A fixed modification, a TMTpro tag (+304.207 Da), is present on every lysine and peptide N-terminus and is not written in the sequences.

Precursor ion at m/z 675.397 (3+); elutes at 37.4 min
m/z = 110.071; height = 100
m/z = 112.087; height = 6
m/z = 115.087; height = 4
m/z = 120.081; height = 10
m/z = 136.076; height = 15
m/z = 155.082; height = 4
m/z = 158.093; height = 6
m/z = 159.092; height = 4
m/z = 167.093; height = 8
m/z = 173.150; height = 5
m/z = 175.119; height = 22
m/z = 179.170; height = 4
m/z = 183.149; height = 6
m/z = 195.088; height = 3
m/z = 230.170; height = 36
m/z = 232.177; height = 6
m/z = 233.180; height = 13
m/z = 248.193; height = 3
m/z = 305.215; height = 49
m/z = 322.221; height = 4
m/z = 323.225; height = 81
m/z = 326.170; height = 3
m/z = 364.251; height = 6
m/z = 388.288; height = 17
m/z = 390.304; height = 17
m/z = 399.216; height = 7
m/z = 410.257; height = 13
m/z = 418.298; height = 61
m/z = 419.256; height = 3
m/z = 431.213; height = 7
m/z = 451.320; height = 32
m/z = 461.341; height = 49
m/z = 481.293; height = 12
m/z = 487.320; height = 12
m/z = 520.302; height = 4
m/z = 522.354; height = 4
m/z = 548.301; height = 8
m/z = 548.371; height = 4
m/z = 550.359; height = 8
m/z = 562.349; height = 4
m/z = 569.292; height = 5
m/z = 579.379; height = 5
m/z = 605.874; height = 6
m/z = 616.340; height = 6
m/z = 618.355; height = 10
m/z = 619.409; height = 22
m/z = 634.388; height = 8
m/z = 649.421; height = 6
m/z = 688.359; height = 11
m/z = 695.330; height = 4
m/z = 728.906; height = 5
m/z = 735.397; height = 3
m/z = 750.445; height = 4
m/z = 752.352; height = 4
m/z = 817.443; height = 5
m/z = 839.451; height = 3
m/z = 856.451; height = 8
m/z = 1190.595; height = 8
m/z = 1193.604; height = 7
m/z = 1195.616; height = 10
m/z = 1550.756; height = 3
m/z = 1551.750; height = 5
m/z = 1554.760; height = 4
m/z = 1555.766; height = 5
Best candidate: LKNYM[+15.9949]MPAK
Chance of being right: 0.95
Molecular formula: C73[13C]21H157N15[15N]6O22S2
Cleavages seen: 5 of 8
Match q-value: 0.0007
Observed mass: 2023.169 Da
Labelled peaks:
Imm-Y 136.08
intact tag 305.22
a1 390.30
b1 418.30
y1 451.32
y2 522.35
y3 619.41
y4 750.45

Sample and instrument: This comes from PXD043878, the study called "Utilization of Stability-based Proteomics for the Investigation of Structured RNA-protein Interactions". Species: Homo sapiens. LNCaP nuclear lysates treated with RNA ligands; SPROX, TPP or triple helix pulldown; iFASP digestion, TMT 16-plex labelling, offline C18 cleanup; LC-MS/MS on Orbitrap Exploris 480. Sample conditions: strain: LNCaP; material: nuclear lysate. Digestion: trypsin. Instrument: Orbitrap Exploris 480, HCD.